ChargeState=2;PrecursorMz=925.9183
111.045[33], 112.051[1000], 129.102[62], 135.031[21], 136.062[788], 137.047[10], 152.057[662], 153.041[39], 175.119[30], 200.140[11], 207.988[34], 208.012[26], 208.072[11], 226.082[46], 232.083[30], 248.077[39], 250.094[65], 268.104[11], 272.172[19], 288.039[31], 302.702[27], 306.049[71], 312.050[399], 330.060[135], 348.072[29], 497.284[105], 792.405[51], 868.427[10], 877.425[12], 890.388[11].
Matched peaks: none made
Proposed peptide: not identified
Measured neutral mass: 1849.822 Da

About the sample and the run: Sample source (organism): Neurospora crassa. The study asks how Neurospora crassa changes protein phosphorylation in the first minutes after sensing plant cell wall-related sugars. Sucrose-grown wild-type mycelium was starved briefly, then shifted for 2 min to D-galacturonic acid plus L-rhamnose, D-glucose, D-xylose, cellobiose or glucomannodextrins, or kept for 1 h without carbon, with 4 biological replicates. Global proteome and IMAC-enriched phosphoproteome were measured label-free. Experimental condition: strain: FGSC 2489; genotype: wild type; medium: Vogel's salts, pre-grown on 2% sucrose; treatment: D-galacturonic acid + L-rhamnose; dose: 1 mM each; time: 2 minute; extract: IMAC phosphopeptide enrichment. Instrument | Q Exactive.